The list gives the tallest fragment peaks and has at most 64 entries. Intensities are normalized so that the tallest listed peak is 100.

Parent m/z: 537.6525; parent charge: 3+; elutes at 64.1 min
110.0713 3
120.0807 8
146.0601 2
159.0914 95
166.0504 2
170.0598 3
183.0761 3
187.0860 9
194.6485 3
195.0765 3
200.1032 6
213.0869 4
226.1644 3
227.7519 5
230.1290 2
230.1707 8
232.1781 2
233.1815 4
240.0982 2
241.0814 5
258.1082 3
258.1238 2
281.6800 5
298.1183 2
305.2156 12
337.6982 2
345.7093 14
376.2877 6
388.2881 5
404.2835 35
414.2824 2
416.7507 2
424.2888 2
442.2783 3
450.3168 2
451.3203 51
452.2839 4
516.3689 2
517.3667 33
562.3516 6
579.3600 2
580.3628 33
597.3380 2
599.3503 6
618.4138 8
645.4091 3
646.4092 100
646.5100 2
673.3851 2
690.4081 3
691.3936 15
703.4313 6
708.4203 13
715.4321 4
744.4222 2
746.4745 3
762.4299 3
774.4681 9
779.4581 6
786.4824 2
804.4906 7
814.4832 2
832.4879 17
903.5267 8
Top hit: (tmtpro)-VLEWAQEK(tmtpro)
Reliability: confident
Modified residues: a TMTpro tag on the N-terminus and a TMTpro tag on K8
Matched intensity: 79%
Bonds covered: 7 of 7
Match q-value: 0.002
From protein: Protein FAM118B (FAM118B, Q9BPY3)
Taxon: Homo sapiens
Neutral mass: 1609.936 Da
Interpreted peaks: 646.4092 b3; 159.0914 W immonium; 451.3203 y1; 404.2835 b1; 517.3667 b2; 580.3628 y2; 832.4879 b4; 691.3936 y3-NH3; 345.7093 y3-H2O++; 708.4203 y3; 305.2156 intact tag; 618.4138 a3; 903.5267 b5; 804.4906 a4; 376.2877 a1; 779.4581 y4; 562.3516 y2-H2O; 200.1032 int AQ; 281.6800 y2-H2O++; 762.4299 y4-NH3; 690.4081 y3-H2O; 258.1082 int QE; 226.1644 y1++; 258.1238 int WA; 240.0982 int QE-H2O; 230.1290 int WA-CO; 814.4832 b4-H2O

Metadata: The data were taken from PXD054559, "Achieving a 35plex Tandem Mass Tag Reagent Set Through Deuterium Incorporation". This sample is of Homo sapiens origin. The sample: material: cells. Enzyme: trypsin. Fragmentation technique: HCD.